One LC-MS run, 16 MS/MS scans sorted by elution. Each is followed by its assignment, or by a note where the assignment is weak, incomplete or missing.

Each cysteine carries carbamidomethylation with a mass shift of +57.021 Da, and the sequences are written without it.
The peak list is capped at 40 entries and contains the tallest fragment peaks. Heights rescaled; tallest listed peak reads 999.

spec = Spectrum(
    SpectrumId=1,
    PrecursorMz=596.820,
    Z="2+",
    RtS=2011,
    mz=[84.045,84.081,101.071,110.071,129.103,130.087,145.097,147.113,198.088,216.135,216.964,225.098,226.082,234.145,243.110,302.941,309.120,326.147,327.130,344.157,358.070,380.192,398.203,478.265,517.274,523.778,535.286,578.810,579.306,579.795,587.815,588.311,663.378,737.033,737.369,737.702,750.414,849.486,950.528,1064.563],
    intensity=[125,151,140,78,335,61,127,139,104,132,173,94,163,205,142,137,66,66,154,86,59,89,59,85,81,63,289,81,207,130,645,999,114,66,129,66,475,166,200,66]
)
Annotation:
147.11	y1
234.15	y2
478.27	y4
535.29	y5
663.38	y6
750.41	y7
849.49	y8
950.53	y9
1064.56	y10
243.11	b2
344.16	b3
129.10	y1-H2O
130.09	y1-NH3
216.14	y2-H2O
517.27	y5-H2O
523.78	y10-H2O²⁺
225.10	b2-H2O
226.08	b2-NH3
326.15	b3-H2O
327.13	b3-NH3
398.20	b8-NH3²⁺
101.07	a1
587.82	precursor-H2O²⁺
588.31	precursor-NH3²⁺
84.05	immonium Q-NH3
84.08	immonium K-NH3
Likeliest peptide: QNTVSKGPFSK 99%

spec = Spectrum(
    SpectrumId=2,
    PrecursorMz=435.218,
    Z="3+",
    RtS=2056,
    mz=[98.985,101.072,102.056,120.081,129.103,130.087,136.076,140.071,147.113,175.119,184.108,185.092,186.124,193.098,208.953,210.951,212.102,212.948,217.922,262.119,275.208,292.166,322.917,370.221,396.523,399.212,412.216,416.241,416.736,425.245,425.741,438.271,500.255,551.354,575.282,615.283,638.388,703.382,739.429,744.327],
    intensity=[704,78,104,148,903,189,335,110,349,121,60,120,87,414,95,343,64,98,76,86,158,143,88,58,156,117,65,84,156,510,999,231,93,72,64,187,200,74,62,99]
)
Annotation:
175.12	y1
399.21	y3
500.26	y4
615.28	y5
744.33	y6
186.12	b2
102.06	immonium E
120.08	immonium F
Likeliest peptide: GKFNLEDTSHR 90%

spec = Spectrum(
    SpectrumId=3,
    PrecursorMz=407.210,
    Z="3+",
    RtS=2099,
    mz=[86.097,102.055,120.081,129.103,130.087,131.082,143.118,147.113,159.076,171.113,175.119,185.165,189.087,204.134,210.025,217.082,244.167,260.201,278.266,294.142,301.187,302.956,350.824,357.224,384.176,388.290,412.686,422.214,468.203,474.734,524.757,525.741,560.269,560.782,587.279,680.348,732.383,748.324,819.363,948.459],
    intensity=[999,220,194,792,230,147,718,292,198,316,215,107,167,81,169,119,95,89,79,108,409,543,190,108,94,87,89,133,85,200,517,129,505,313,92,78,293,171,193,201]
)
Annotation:
147.11	y1
388.29	y3
732.38	y7
948.46	y9
474.73	y9²⁺
159.08	b2
129.10	y1-H2O
130.09	y1-NH3
422.21	y8-H2O²⁺
131.08	a2
244.17	a3
86.10	immonium L/I
102.06	immonium E
Likeliest peptide: TGLSEGDGDKLK 99%

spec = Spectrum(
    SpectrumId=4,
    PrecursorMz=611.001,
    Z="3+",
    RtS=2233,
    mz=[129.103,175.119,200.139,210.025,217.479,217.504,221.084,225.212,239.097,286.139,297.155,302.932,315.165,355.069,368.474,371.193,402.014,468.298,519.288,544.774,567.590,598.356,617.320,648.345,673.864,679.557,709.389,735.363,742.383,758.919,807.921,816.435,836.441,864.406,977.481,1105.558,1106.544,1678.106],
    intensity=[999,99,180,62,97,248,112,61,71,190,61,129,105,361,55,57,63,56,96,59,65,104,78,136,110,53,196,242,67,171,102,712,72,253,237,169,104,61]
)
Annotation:
519.29	y4
735.36	y6
864.41	y7
977.48	y8
1105.56	y9
617.32	y10²⁺
673.86	y11²⁺
709.39	y12²⁺
758.92	y13²⁺
816.44	y14²⁺
200.14	b2
315.17	b3
598.36	b6
129.10	y1-H2O
807.92	y14-NH3²⁺
297.16	b3-H2O
648.35	b12-NH3²⁺
286.14	internal-DVA
371.19	internal-QIE
Likeliest peptide: AKDVAIKQIESESERK 99%

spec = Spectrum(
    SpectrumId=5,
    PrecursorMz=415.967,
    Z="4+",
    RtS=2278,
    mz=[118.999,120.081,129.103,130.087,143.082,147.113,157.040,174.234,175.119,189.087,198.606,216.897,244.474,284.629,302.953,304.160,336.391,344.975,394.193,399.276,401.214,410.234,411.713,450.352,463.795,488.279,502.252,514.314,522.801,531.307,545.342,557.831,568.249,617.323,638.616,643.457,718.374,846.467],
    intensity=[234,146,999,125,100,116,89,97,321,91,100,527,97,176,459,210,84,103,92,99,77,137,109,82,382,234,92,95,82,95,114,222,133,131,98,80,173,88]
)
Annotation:
175.12	y1
304.16	y2
488.28	y4
617.32	y5
718.37	y6
846.47	y7
198.61	b3-NH3²⁺
568.25	b5-NH3
284.63	b5-NH3²⁺
411.71	precursor-NH3⁴⁺
120.08	immonium F
Likeliest peptide: KFHGDMVKTEALER 90%

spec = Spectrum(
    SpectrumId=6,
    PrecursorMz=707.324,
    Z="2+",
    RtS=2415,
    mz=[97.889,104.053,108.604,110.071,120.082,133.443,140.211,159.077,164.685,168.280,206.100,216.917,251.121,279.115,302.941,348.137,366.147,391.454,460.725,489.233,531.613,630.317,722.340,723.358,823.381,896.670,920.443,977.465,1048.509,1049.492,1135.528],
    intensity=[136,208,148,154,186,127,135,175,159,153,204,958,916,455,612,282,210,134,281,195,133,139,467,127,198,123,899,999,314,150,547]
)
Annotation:
722.34	y8
823.38	y9
920.44	y10
460.73	y10²⁺
977.47	y11
489.23	y11²⁺
1048.51	y12
1135.53	y13
279.12	b2
366.15	b3
348.14	b3-H2O
251.12	a2
159.08	internal-SA
104.05	immonium M
120.08	immonium F
Likeliest peptide: MFSAGPTGSASSSAR 90%

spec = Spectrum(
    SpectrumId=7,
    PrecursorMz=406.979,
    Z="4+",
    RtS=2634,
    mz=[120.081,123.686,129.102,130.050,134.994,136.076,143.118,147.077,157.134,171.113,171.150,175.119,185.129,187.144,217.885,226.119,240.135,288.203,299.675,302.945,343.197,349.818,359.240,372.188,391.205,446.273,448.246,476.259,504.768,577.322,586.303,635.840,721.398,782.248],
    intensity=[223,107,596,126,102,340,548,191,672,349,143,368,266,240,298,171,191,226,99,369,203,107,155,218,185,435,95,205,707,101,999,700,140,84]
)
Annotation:
175.12	y1
476.26	y8²⁺
504.77	y9²⁺
586.30	y10²⁺
391.21	y10³⁺
635.84	y11²⁺
185.13	b2
157.13	a2
143.12	internal-AV-CO
171.11	internal-AV
136.08	immonium Y
Likeliest peptide: ALAVVYGPHEIRGSR 90%

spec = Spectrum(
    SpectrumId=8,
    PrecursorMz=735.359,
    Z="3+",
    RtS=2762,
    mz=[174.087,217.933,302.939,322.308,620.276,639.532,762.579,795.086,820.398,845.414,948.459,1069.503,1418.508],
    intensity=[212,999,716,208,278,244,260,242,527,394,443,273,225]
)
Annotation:
620.28	y5
820.40	y7
948.46	y8
845.41	b8
174.09	a2
Likeliest peptide: NSSDAKLEPTNVQTVTCSPR 60%; else anything else 40%

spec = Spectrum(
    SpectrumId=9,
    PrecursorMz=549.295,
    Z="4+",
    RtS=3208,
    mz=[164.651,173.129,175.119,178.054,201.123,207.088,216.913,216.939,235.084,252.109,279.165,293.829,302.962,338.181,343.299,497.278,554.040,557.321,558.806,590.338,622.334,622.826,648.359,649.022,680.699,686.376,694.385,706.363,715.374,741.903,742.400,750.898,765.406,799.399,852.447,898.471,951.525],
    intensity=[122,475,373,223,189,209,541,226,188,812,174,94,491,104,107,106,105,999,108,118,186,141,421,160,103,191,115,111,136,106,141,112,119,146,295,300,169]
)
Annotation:
175.12	y1
557.32	y4
279.17	y4²⁺
694.39	y5
765.41	y6
852.45	y7
951.53	y8
648.36	y17³⁺
686.38	y18³⁺
252.11	b2
622.33	b11²⁺
715.37	b13²⁺
750.90	b14²⁺
235.08	b2-NH3
706.36	b13-H2O²⁺
741.90	b14-H2O²⁺
742.40	b14-NH3²⁺
Likeliest peptide: HNPSERLPLAQVSAHPWVR 90%

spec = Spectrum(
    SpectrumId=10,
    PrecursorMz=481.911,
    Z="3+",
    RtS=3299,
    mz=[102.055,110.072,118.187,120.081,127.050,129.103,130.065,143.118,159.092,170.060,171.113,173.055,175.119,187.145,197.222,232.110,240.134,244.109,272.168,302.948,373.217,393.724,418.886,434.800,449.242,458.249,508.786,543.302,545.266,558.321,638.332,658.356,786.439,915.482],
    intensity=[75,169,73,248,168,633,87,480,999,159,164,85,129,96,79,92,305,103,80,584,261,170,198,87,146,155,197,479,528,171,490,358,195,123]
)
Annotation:
175.12	y1
272.17	y2
373.22	y3
545.27	y5
658.36	y6
786.44	y7
393.72	y7²⁺
915.48	y8
458.25	y8²⁺
543.30	y10²⁺
173.06	b2
449.24	y8-H2O²⁺
143.12	internal-GI-CO
171.11	internal-GI
244.11	internal-WG
102.06	immonium E
159.09	immonium W
Likeliest peptide: GDWGIEKLGDTPR 99%

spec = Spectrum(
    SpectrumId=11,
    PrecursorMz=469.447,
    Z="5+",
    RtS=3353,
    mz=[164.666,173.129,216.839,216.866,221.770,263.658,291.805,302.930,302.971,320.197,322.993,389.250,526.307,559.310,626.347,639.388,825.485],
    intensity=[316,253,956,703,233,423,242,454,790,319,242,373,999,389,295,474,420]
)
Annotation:
389.25	y3
526.31	y4
263.66	y4²⁺
639.39	y5
320.20	y5²⁺
825.49	y7
626.35	y11²⁺
559.31	y15³⁺
Likeliest peptide: KHDEASSLSHPDLTSVIHLTR 90%

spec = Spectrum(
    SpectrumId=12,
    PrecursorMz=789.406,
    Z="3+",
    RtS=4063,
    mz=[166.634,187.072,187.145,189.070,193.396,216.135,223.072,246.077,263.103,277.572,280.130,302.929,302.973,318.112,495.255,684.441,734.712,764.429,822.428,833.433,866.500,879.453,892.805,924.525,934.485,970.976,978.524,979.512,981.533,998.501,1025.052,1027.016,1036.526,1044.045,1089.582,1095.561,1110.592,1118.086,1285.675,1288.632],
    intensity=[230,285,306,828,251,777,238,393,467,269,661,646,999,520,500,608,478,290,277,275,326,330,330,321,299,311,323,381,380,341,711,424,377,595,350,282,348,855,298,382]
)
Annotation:
280.13	y2
495.26	y4
764.43	y7
879.45	y8
866.50	y16²⁺
981.53	y18²⁺
1025.05	y19²⁺
1089.58	y20²⁺
1118.09	y21²⁺
189.07	b2
318.11	b3
1288.63	b12
1044.05	b20²⁺
263.10	y2-NH3
970.98	b19-H2O²⁺
187.07	internal-GE
216.14	internal-SK
Likeliest peptide: MGESDDSILRLAKADGIVSKNF 90%

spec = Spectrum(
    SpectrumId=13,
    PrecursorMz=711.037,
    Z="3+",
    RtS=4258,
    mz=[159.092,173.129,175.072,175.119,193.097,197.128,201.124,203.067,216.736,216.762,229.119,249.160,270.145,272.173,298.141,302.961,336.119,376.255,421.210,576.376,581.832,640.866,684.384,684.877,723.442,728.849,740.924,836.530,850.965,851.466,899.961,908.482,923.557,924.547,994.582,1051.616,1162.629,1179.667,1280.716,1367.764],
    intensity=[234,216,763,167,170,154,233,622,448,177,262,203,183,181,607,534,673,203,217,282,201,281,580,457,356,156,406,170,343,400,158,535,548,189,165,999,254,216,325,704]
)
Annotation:
175.12	y1
908.48	y16²⁺
203.07	b2
899.96	b16²⁺
298.14	b3-H2O
175.07	a2
Likeliest peptide: SDLERLQLSEEEAKVATGR 60%; else anything else 40%

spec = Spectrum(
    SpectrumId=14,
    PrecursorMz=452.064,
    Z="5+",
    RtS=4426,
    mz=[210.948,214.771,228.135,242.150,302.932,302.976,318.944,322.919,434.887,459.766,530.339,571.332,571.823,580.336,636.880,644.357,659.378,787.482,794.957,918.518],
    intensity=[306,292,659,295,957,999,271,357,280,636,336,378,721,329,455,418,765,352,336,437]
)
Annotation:
530.34	y4
659.38	y5
787.48	y6
918.52	y7
459.77	y7²⁺
580.34	y9²⁺
636.88	y10²⁺
228.14	b2
571.33	y9-H2O²⁺
571.82	y9-NH3²⁺
242.15	internal-LQ
Likeliest peptide: VQVDVKMAILQIMKELNKR 90%

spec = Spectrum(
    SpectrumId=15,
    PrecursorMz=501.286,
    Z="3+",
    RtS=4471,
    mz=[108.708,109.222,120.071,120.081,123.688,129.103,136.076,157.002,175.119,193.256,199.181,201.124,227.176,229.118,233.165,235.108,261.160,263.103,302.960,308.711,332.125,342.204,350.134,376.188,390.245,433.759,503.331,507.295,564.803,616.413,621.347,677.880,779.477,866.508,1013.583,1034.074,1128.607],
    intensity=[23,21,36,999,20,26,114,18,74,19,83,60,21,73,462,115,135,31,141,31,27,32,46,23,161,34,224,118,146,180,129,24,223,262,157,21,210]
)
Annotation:
175.12	y1
390.25	y3
503.33	y4
616.41	y5
308.71	y5²⁺
779.48	y6
866.51	y7
433.76	y7²⁺
1013.58	y8
507.30	y8²⁺
1128.61	y9
564.80	y9²⁺
621.35	y10²⁺
261.16	b2
233.17	a2
199.18	internal-LI-CO
201.12	internal-LS
227.18	internal-LI
229.12	internal-ID
235.11	internal-FS
263.10	internal-DF
332.13	internal-DFS-H2O
342.20	internal-LID
350.13	internal-DFS
376.19	internal-IDF
120.08	immonium F
136.08	immonium Y
Likeliest peptide: FLIDFSYLLSKR 99%

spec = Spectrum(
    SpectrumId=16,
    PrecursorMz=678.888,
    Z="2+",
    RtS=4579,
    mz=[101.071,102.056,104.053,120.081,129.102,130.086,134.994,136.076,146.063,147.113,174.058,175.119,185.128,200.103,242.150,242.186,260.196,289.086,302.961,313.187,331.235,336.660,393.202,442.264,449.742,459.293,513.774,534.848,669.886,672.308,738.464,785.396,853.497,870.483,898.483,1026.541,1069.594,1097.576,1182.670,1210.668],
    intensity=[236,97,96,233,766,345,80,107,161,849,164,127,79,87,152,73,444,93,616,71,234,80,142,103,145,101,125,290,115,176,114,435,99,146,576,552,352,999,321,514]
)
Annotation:
147.11	y1
260.20	y2
331.24	y3
459.29	y4
534.85	y9²⁺
174.06	b1
289.09	b2
672.31	b5
336.66	b5²⁺
785.40	b6
393.20	b6²⁺
898.48	b7
449.74	b7²⁺
1026.54	b8
513.77	b8²⁺
1097.58	b9
1210.67	b10
129.10	y1-H2O
130.09	y1-NH3
242.19	y2-H2O
442.26	y4-NH3
146.06	a1
870.48	a7
1182.67	a10
669.89	precursor-H2O²⁺
185.13	internal-AL
200.10	internal-QA
242.15	internal-IQ
313.19	internal-IQA
101.07	immonium Q
104.05	immonium M
Likeliest peptide: (+42.01)-MDLNRIIQALK 99%

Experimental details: The sample was prepared from Homo sapiens. Affinity purification–mass spectrometry to identify interaction partners of the histone acetyltransferase KAT6A. FLAG-HA-tagged wild-type KAT6A, a winged helix WH1 KQ-AA DNA-binding mutant and a FLAG-HA-GFP control were stably expressed in HEK293 cells and immunoprecipitated, in biological triplicates. Recorded for this sample: strain: HEK293; material: cells; extract: FLAG immunoprecipitation. Digested with trypsin. MS instrument: Q Exactive HF | fragmentation: HCD.